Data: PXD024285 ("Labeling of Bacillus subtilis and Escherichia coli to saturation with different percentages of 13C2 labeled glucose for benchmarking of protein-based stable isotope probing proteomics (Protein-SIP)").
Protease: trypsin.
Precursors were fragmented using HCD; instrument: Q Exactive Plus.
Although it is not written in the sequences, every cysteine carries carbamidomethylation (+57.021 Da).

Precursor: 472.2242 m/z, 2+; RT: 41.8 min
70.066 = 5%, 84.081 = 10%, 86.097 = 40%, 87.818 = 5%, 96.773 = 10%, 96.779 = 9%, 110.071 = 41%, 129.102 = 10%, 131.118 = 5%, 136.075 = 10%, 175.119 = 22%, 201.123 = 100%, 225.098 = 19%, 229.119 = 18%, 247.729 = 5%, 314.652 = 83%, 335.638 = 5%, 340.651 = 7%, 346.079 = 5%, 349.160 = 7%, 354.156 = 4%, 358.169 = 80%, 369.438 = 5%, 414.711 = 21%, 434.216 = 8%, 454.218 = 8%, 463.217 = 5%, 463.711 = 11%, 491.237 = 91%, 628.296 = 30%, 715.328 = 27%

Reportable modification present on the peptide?
Modifications to report: none.

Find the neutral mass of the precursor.
It is 942.434 Da, since (m/z − 1.00728) × 2 gives that value.

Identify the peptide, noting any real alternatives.
  DLSHGMQR - 0.99

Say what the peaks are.
* 175.119 = y1
* 434.216 = y3
* 491.237 = y4
* 628.296 = y5
* 314.652 = y5++
* 715.328 = y6
* 358.169 = y6++
* 414.711 = y7++
* 229.119 = b2
* 349.160 = y6-H2O++
* 201.123 = a2
* 463.217 = prec-H2O++
* 463.711 = prec-NH3++
* 225.098 = SH internal
* 86.097 = immonium L/I
* 110.071 = immonium H

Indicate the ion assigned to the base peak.
mz=201.123; ion=a2; description=the first 2 residues (DL), charge 1+, minus CO